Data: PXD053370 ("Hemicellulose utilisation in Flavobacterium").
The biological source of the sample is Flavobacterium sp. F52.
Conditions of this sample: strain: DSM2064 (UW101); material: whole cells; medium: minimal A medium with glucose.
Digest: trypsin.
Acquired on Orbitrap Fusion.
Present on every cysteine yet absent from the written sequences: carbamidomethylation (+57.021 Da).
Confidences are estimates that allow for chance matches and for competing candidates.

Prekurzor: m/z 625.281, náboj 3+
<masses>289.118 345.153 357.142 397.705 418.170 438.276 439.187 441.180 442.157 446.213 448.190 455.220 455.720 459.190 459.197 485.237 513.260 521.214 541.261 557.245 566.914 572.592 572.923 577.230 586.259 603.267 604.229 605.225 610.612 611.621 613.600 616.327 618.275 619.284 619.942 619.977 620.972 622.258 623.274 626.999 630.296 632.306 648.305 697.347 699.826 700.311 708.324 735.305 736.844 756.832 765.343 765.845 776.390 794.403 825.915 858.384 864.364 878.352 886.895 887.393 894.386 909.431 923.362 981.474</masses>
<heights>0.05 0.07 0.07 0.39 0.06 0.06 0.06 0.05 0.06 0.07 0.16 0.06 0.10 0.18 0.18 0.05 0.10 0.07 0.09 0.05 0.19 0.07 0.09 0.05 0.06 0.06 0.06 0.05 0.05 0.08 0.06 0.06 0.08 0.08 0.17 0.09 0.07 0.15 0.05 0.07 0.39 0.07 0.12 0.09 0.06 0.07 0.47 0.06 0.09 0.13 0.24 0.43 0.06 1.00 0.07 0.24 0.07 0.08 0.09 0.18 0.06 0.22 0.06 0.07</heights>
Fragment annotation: 438.276 [y3+ +KYK]; 697.347 [y6+ +GSD]; 794.403 [y7+ +P]; 397.705 [y7++]; 909.431 [y8+ +D]; 455.220 [y8++]; 541.261 [y10++ +TA]; 708.324 [y13++ +YGN]; 765.343 [y14++ +N]; 858.384 [y15++ +W]; 572.592 [y15+++]; 886.895 [y16++ +G]; 345.153 [b3+ +TGW]; 459.197 [b4+ +N]; 622.258 [b5+ +Y]; 894.386 [b8+ +GNT]; 864.364 [b16++]; 776.390 [y7-H2O+]; 446.213 [y8-H2O++]; 618.275 [y12-NH3++]; 756.832 [y14-NH3++]; 441.180 [b4-H2O+]; 605.225 [b5-NH3+]; 619.284 [precursor-H2O+++]; 357.142 [DPGS internal]; 485.237 [PGSDK internal]; 521.214 [GWNY internal]; 572.923 [y15+++ 13C]; 765.845 [y14++ 13C]; 887.393 [y16++ 13C]
Suggested sequence: TGWNYGNTADPGSDKYK
Certainty: secure, 99%
Elemental formula: C82H116N22O29
Monoisotopic mass: 1872.8279 Da
Share of listed intensity explained: 62%
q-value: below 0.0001
Stretches of unproven order: G6-N7, G12-D14, K15-Y16